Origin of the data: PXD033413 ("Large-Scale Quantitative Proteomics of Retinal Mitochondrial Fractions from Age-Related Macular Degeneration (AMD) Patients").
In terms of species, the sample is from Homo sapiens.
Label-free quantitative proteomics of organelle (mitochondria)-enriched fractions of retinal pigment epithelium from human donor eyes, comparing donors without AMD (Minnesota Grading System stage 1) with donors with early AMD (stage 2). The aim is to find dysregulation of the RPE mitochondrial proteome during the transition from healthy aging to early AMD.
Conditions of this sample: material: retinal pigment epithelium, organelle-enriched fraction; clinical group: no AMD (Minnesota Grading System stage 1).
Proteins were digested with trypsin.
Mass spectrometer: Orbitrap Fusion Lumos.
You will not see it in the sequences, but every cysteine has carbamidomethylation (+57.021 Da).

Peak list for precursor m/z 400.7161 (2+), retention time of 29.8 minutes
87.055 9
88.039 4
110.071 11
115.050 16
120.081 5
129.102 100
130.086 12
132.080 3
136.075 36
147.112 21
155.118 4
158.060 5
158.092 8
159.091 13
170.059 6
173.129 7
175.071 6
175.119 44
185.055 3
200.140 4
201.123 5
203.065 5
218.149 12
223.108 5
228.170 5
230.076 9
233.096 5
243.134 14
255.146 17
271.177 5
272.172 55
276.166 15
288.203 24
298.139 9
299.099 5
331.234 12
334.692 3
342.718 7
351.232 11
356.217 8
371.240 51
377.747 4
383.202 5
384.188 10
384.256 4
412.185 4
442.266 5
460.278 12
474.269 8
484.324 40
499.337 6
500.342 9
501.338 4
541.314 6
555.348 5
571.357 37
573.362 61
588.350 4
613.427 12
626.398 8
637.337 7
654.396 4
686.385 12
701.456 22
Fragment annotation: {"175.119": "y1 +R", "272.172": "y2 +P", "371.240": "y3 +V", "484.324": "y4 +L", "571.357": "y5 +S", "686.385": "y6 +D", "115.050": "b2 +GG", "230.076": "b3 +D", "158.092": "y1-NH3", "255.146": "y2-NH3", "334.692": "y6-H2O++", "299.099": "b4-H2O", "412.185": "b5-H2O", "87.055": "a2", "88.039": "imm(D)"}
Peptide: GGDSLVPR
Assignment confidence: very high, 99%
Calculated monoisotopic mass: 799.4188 Da
Precursor mass error: -1.5 ppm
Matched intensity: 35%
Backbone bonds with an ion: 6 of 7
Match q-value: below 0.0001
Organism: Homo sapiens
Measured neutral mass: 799.418 Da
Stretches of unproven order: none